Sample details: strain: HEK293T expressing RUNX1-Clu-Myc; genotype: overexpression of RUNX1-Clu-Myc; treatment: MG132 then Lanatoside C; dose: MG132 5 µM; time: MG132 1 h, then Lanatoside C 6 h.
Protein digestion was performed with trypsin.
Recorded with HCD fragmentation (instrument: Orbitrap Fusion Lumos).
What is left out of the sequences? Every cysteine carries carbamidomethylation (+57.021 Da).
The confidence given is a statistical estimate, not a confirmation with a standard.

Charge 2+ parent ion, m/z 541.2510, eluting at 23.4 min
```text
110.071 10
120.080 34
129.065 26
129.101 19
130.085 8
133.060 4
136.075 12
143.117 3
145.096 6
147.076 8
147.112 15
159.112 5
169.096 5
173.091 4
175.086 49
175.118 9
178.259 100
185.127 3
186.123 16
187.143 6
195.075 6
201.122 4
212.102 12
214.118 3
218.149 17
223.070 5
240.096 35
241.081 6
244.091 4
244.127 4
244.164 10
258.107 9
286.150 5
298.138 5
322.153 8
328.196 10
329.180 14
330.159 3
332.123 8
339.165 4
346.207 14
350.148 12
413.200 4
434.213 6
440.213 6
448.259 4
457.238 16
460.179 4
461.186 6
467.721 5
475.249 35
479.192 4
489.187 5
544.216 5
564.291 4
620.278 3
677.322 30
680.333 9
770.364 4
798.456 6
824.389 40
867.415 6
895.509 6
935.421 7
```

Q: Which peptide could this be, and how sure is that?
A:
  EQFW[Oxidation]EQAK - 90%

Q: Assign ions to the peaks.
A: 147.11 = y1 +K, 218.15 = y2 +A, 346.21 = y3 +Q, 475.25 = y4 +E, 677.32 = y5 +W[Oxidation], 339.17 = y5^2+, 824.39 = y6 +F, 258.11 = b2 +EQ, 129.10 = y1-H2O, 130.09 = y1-NH3, 201.12 = y2-NH3, 328.20 = y3-H2O, 329.18 = y3-NH3, 457.24 = y4-H2O, 330.16 = y5-H2O^2+, 935.42 = y7-NH3, 467.72 = y7-H2O^2+, 240.10 = b2-H2O, 241.08 = b2-NH3, 460.18 = int W[Oxidation]EQ, 479.19 = int FW[Oxidation]E, 120.08 = imm. F